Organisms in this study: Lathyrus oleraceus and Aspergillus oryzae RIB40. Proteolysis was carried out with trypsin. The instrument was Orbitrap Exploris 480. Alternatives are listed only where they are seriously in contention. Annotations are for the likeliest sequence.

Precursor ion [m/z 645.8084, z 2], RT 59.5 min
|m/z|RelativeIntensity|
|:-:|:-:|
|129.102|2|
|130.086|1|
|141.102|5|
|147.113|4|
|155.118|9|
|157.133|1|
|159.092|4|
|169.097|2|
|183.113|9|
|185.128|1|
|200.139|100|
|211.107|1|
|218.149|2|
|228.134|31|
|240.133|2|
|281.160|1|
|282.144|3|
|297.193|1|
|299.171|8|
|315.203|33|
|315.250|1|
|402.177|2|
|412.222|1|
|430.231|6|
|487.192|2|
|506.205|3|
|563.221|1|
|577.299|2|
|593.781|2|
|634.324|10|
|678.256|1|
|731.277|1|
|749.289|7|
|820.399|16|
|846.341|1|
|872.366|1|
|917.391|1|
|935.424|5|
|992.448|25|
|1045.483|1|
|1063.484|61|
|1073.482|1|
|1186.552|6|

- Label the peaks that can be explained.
  y1-H2O (129.102), y1-NH3 (130.086), int(PA-CO) (141.102), y1 (147.113), int(IA-CO) (157.133), Imm-W (159.092), int(PA) (169.097), int(IA) (185.128), a2 (200.139), b2-NH3 (211.107), y2 (218.149), b2 (228.134), b3-H2O (281.160), b3-NH3 (282.144), y3-H2O (297.193), b3 (299.171), y3 (315.203), y4-H2O (412.222), y4 (430.231), int(DWGF) (506.205), y5 (577.299), y6 (634.324), y7 (820.399), y8 (935.424), y9 (992.448), y10-H2O (1045.483), y10 (1063.484)

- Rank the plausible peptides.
  NIAGDWGFDPAK
Posterior probability: 99%
Runners-up: -

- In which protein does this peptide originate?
  DNA, SC111 (AO090701000540, Q2U877, Aspergillus oryzae), residues 172 to 183.

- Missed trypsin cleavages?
  Zero missed sites.